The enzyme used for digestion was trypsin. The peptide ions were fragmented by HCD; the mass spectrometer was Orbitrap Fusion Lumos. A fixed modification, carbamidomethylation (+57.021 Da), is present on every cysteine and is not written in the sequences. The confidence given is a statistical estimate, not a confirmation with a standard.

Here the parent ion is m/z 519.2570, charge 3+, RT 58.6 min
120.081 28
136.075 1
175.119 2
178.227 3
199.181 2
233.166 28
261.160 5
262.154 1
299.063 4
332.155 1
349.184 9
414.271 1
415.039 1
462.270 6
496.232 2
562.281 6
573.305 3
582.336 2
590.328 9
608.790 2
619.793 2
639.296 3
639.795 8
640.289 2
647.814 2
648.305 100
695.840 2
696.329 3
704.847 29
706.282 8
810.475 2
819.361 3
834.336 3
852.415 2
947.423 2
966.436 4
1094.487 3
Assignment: FLGDRDFN[Deamidated]QLSSR
Probability: 98%
Modified residues: deamidation on N8 | Precursor mass error: +4.2 ppm | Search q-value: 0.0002 | Precursor neutral mass: 1554.749 Da
Marked peaks: [(175.119, "y1"), (262.154, "y2"), (349.184, "y3"), (462.270, "y4"), (590.328, "y5"), (562.281, "y9²⁺"), (619.793, "y10²⁺"), (648.305, "y11²⁺"), (704.847, "y12²⁺"), (261.160, "b2"), (966.436, "b8"), (1094.487, "b9"), (647.814, "b11²⁺"), (332.155, "y3-NH3"), (573.305, "y5-NH3"), (639.795, "y11-NH3²⁺"), (695.840, "y12-H2O²⁺"), (696.329, "y12-NH3²⁺"), (639.296, "b11-NH3²⁺"), (233.166, "a2"), (120.081, "imm(F)")]